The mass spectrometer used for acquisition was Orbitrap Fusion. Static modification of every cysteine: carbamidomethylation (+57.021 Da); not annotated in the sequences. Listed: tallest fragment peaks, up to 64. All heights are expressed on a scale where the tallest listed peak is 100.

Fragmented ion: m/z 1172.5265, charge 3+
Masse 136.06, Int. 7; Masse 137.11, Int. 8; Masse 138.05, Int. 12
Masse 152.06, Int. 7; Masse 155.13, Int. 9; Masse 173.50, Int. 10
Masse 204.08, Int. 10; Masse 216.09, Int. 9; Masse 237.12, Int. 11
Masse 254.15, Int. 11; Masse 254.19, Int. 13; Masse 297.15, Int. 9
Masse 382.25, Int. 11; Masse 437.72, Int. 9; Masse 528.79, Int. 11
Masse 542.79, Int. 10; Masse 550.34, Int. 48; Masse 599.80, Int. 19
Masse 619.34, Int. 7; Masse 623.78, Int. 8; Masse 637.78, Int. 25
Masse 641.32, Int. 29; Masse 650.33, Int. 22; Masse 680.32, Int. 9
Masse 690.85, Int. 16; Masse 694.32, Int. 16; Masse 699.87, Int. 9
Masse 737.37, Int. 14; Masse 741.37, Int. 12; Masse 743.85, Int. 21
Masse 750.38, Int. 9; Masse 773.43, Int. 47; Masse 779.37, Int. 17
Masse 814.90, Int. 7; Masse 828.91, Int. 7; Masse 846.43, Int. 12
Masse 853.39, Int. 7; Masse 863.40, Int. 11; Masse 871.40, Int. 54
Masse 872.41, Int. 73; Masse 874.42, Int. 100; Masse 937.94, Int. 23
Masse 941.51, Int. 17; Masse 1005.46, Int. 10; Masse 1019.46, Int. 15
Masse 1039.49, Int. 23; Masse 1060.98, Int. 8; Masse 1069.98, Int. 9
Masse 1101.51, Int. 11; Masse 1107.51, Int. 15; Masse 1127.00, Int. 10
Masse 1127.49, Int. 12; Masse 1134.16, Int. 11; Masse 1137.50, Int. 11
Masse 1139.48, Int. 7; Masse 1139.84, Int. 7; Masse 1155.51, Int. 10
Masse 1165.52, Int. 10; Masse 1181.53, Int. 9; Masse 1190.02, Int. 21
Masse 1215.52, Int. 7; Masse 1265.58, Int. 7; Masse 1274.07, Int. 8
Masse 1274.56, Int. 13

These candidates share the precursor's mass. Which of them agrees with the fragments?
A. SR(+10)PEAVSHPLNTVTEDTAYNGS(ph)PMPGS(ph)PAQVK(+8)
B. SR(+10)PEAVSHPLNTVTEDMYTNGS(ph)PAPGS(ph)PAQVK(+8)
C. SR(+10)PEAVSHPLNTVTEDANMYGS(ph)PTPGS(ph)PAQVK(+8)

Option B: SR(+10)PEAVSHPLNTVTEDMYTNGS(ph)PAPGS(ph)PAQVK(+8).

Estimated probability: 0.99
Peak assignments: 137.11 -> y1-H2O, 155.13 -> y1, 237.12 -> b2-NH3, 254.15 -> b2, 254.19 -> y2, 297.15 -> internal PAQ, 382.25 -> y3, 437.72 -> b8 2+, 542.79 -> b10 2+, 550.34 -> y5, 599.80 -> b11 2+, 619.34 -> y6-H3PO4, 641.32 -> b12-H2O 2+, 650.33 -> b6, 690.85 -> b13-H2O 2+, 699.87 -> b13 2+, 737.37 -> b7, 741.37 -> b14-H2O 2+, 750.38 -> b14 2+, 773.43 -> y8-H3PO4, 814.90 -> b15 2+, 846.43 -> a8, 853.39 -> y8-H2O, 863.40 -> b16-H2O 2+, 871.40 -> y8, 872.41 -> b16 2+, 874.42 -> b8, 937.94 -> b17 2+, 941.51 -> y10-H3PO4, 1019.46 -> b18 2+, 1039.49 -> y10, 1060.98 -> b19-H2O 2+, 1069.98 -> b19 2+, 1127.00 -> b20 2+, 1127.49 -> b20 2+ 13C, 1139.84 -> precursor-H3PO4 3+, 1155.51 -> b21 2+, 1165.52 -> y12-H3PO4, 1190.02 -> b22-H3PO4 2+, 1274.07 -> b24-H3PO4 2+, 1274.56 -> b24-H3PO4 2+ 13C